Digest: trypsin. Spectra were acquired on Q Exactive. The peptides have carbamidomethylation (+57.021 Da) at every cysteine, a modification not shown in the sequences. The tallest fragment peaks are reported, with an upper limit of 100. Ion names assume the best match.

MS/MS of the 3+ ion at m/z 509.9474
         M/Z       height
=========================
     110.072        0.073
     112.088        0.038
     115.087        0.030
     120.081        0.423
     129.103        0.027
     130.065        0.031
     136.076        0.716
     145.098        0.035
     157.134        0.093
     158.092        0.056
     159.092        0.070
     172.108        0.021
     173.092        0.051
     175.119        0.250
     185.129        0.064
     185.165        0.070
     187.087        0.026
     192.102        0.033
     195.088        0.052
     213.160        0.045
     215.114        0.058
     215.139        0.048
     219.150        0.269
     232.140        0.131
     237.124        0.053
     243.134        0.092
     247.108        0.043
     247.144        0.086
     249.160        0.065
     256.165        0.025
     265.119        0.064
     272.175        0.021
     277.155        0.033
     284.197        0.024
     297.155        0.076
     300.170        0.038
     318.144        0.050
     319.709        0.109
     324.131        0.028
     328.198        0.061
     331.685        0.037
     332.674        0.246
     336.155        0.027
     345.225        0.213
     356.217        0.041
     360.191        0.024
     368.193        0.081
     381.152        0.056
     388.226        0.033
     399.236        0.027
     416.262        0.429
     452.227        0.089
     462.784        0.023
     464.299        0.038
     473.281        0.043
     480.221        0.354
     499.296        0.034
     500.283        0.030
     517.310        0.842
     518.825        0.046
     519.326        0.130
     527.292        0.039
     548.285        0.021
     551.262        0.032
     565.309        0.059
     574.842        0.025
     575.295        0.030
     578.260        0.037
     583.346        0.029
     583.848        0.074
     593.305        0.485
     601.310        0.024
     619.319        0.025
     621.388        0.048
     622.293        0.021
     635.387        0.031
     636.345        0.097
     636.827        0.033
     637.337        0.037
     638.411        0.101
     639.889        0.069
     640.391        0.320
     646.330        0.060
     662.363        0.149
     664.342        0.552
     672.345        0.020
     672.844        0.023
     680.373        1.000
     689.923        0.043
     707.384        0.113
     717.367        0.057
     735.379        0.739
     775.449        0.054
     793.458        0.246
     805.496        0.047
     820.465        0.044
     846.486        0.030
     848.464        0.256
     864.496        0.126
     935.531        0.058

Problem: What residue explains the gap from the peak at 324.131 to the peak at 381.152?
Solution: Spacing 57.021 -> glycine (G), residue mass 57.021.

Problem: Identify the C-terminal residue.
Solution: Arginine, i.e. R.

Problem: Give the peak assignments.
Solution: imm H = 110.07 | imm R-NH3 = 112.09 | imm Y = 136.08 | int. TA-CO = 145.10 | int. LA-CO = 157.13 | y1-NH3 = 158.09 | int. TA = 173.09 | y1 = 175.12 | int. LA = 185.13 | int. VL-CO = 185.17 | b2 = 195.09 | int. VL = 213.16 | y2-NH3 = 215.11 | y2 = 232.14 | int. YT-CO = 237.12 | int. YT-H2O = 247.11 | int. LY-CO = 249.16 | int. LAA = 256.17 | int. YT = 265.12 | int. LY = 277.16 | int. VLA = 284.20 | b6 2+ = 297.16 | int. YTA-H2O = 318.14 | b3 = 324.13 | y3-NH3 = 328.20 | y6-H2O 2+ = 331.69 | b7 2+ = 332.67 | int. YTA = 336.16 | y3 = 345.23 | b8 2+ = 368.19 | b4 = 381.15 | y7-H2O 2+ = 388.23 | y4-NH3 = 399.24 | y4 = 416.26 | a5 = 452.23 | b5 = 480.22 | y5-H2O = 499.30 | y5-NH3 = 500.28 | y5 = 517.31 | a6 = 565.31 | b6-H2O = 575.30 | b6 = 593.31 | a7 = 636.35 | b7-H2O = 646.33 | y6-H2O = 662.36 | b7 = 664.34 | y6 = 680.37 | a8 = 707.38 | b8-H2O = 717.37 | b8 = 735.38 | y7-H2O = 775.45 | y7 = 793.46 | a9 = 820.47 | y8-H2O = 846.49 | b9 = 848.46 | y8 = 864.50 | y9 = 935.53

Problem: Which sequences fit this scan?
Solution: HGEGVLAALYTALGR (very strong)

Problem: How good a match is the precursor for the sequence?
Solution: Theory gives m/z 509.9475; the error is then -0.1 ppm.

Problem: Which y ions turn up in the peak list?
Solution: y1, y2, y3, y4, y5, y6, y7, y8 and y9.